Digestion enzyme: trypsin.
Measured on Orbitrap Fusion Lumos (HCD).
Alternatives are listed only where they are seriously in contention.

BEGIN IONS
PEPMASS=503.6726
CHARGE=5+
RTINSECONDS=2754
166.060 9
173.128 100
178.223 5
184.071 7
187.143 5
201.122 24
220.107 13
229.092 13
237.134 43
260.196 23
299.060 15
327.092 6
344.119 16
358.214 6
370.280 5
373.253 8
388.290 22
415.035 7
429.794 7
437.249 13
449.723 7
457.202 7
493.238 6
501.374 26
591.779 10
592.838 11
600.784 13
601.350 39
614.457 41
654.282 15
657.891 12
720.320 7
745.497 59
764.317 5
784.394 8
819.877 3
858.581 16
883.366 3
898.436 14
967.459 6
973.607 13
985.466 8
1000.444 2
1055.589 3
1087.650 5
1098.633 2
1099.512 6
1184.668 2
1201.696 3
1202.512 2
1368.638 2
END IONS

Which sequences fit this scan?
SIVHPSYNSNTLNNDIMLIKLK
P(correct): 0.99

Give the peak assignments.
ion	m/z
a2	173.128
b2	201.122
int(NN)	229.092
int(VH)	237.134
y2	260.196
int(NND)	344.119
int(IML)	358.214
y3-H2O	370.280
y6++	373.253
y3	388.290
y7++	429.794
b4	437.249
b8++	449.723
int(LNND)	457.202
b9++	493.238
y4	501.374
b11-H2O++	591.779
y10-NH3++	592.838
b11++	600.784
y10++	601.350
y5	614.457
y11++	657.891
y6	745.497
b7	784.394
b15-H2O++	819.877
y7	858.581
b8	898.436
b9-H2O	967.459
y8	973.607
b9	985.466
y9	1087.650
b10	1099.512
y10-NH3	1184.668
y10	1201.696

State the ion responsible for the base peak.
Assignment for m/z 173.128: a2, i.e. the first 2 residues (SI), charge 1+, minus CO.

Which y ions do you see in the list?
y2, y3, y4, y5, y6, y7, y8, y9, y10 and y11.